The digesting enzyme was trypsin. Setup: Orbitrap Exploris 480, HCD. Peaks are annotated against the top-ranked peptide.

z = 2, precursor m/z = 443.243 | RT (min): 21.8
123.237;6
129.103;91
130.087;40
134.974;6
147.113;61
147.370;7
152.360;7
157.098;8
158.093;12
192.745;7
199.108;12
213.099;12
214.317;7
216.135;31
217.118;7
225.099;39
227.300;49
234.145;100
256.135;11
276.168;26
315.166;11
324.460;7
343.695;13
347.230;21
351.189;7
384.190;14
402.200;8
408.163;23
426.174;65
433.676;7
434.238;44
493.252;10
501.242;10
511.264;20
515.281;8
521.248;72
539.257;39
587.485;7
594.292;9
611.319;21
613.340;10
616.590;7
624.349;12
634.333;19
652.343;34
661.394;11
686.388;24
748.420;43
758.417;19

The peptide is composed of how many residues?
Residue count: 8.

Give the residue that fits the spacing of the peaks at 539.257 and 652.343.
Here the gap is 113.086, a match for leucine or isoleucine (L/I) with its residue mass of 113.084.

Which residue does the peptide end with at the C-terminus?
The residue is lysine (K).

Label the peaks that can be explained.
y2 at 234.15 | y1-H2O at 129.10 | b5-H2O at 521.25 | b4 at 426.17 | y1 at 147.11 | prec-H2O^2 at 434.24 | y7 at 748.42 | y1-NH3 at 130.09 | b2 at 225.10 | b5 at 539.26 | b6 at 652.34 | y2-H2O at 216.14 | b4-H2O at 408.16 | y3 at 347.23 | a5 at 511.26 | b6-H2O at 634.33 | a6 at 624.35 | y6 at 661.39 | NSI internal at 315.17 | SNSI internal at 402.20 | y2-NH3 at 217.12

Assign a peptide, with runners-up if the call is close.
HSNSIISK
How sure: very high, 99%

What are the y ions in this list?
y1, y2, y3, y6 and y7.

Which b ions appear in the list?
b2, b4, b5 and b6.